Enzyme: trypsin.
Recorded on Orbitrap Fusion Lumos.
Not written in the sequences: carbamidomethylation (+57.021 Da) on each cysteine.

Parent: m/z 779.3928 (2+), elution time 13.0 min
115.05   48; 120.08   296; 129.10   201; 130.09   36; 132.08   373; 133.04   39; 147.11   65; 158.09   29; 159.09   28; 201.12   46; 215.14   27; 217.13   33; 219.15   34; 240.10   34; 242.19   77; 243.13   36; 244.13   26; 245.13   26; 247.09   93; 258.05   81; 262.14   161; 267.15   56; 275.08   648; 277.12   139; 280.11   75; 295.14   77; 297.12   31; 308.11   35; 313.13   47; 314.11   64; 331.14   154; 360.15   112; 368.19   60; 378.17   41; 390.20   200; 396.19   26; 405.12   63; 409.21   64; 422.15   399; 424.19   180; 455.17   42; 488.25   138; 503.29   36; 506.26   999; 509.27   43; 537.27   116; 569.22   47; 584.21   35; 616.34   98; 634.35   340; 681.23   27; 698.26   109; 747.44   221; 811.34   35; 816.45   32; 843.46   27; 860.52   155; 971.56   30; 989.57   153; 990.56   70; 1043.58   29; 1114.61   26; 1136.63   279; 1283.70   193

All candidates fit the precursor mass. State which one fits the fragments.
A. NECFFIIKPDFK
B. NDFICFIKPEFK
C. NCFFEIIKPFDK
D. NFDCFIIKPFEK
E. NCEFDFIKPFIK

C

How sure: 0.99
Peak identities: 120.08 [imm(F)]; 129.10 [y1-H2O]; 130.09 [y1-NH3]; 133.04 [imm(C(cam))]; 147.11 [y1]; 215.14 [int. EI-CO]; 217.13 [int. PF-CO]; 242.19 [int. IK]; 243.13 [int. EI]; 244.13 [y2-H2O]; 245.13 [int. PF]; 247.09 [a2]; 258.05 [b2-NH3]; 262.14 [y2]; 267.15 [int. FF-CO]; 275.08 [b2]; 277.12 [int. FE]; 280.11 [int. CF-CO]; 295.14 [int. FF]; 308.11 [int. CF]; 360.15 [int. PFD]; 390.20 [int. FEI]; 405.12 [b3-NH3]; 409.21 [y3]; 422.15 [b3]; 424.19 [int. FFE]; 455.17 [int. CFF]; 488.25 [y4-H2O]; 503.29 [int. FEII]; 506.26 [y4]; 537.27 [int. FFEI]; 569.22 [b4]; 584.21 [int. CFFE]; 616.34 [y5-H2O]; 634.35 [y5]; 681.23 [b5-NH3]; 698.26 [b5]; 747.44 [y6]; 811.34 [b6]; 860.52 [y7]; 971.56 [y8-H2O]; 989.57 [y8]; 1136.63 [y9]; 1283.70 [y10]